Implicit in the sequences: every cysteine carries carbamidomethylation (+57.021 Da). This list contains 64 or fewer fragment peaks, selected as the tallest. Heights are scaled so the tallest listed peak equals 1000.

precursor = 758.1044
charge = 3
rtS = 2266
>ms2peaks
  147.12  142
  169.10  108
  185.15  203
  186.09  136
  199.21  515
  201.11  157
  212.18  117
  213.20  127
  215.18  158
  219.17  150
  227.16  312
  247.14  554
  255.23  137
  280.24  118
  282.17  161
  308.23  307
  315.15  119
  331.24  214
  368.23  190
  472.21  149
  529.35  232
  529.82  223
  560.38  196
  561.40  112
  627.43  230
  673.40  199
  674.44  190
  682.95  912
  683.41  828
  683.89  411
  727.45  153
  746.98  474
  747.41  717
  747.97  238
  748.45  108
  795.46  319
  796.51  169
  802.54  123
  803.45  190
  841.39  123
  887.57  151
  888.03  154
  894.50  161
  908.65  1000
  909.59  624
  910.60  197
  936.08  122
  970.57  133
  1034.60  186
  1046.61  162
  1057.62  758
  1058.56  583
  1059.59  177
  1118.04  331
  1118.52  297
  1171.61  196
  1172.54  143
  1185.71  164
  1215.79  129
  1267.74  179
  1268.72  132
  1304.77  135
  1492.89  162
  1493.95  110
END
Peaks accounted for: 147.12: y1; 169.10: b2-NH3; 201.11: b4++; 331.24: y3; 529.35: y10++; 560.38: y5; 627.43: b6; 673.40: y6; 682.95: y13++; 795.46: b8; 796.51: b8 13C; 802.54: y7; 908.65: b9; 909.59: b9 13C; 1057.62: y10; 1058.56: y10 13C; 1215.79: b12; 1267.74: y12; 1268.72: y12 13C
Peptide call: KGQSIIPAIPPIPGTEITQPSK (0.99)
Monoisotopic mass: 2271.2838 Da
Error: +3.3 ppm
Intensity explained: 39%
Bonds covered: 11 of 21
Protein match: Helicase HerA central domain-containing protein (Nmar_1243, A9A1G0)
Location: 92-113
Observed mass: 2271.291 Da
Order not shown by the fragments: K1-S4, P7-A8, P11-I12, P13-T15, T18-Q19, P20-S21

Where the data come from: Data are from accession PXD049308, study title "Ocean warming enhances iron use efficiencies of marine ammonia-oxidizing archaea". The biological source of the sample is Nitrosopumilus maritimus SCM1. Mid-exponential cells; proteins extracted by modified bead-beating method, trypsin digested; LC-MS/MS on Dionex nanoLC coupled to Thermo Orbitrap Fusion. Peptides were generated by digestion with trypsin. The peptides were measured on Orbitrap Fusion. Low-resolution MS/MS; allow 0.5 m/z on fragment masses.